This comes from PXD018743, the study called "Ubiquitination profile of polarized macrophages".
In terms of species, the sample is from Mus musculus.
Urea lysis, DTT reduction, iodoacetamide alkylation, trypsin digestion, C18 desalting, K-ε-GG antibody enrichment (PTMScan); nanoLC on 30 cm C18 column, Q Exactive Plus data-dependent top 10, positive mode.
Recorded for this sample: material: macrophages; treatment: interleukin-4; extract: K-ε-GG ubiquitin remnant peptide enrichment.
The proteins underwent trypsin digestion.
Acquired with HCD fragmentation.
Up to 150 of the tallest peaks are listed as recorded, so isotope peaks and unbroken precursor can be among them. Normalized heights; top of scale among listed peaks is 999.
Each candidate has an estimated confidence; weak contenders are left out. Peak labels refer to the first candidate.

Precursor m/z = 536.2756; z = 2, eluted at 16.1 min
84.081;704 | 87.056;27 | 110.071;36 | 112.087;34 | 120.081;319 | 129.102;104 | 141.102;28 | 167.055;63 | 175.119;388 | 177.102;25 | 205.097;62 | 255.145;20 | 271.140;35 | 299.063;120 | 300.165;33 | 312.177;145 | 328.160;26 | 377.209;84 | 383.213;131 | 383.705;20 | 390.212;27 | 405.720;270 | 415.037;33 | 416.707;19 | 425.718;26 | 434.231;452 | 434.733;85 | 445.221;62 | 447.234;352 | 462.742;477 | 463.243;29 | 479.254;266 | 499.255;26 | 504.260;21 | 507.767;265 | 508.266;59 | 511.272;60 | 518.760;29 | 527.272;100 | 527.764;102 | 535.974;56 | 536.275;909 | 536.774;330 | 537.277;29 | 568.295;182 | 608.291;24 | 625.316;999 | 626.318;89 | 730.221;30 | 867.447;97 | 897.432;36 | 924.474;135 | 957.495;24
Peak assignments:
625.316  y6
536.275  p++
462.742  y8++
434.231  y7++
175.119  y1
447.234  b3
536.774  p++ isotope
120.081  imm. F
568.295  y5
312.177  y2
924.474  y8
383.213  y3
527.764  p-NH3++
527.272  p-H2O++
867.447  y7
626.318  y6 isotope
434.733  y7++ isotope
205.097  b2
511.272  y4
897.432  b8
110.071  imm. H
112.087  imm. R-NH3
300.165  GK[+114.0429] internal
463.243  y8++ isotope
537.277  p++ 2nd isotope
425.718  y7-NH3++
177.102  a2
608.291  y6-NH3
504.260  b4
Best candidate: FGK[+114.0429]GGQAHR
P(correct): 99%
Formula: C45H70N18O13; Precursor error: -0.3 ppm; Intensity explained: 70%; Taxon: Mus musculus; Neutral mass: 1070.537 Da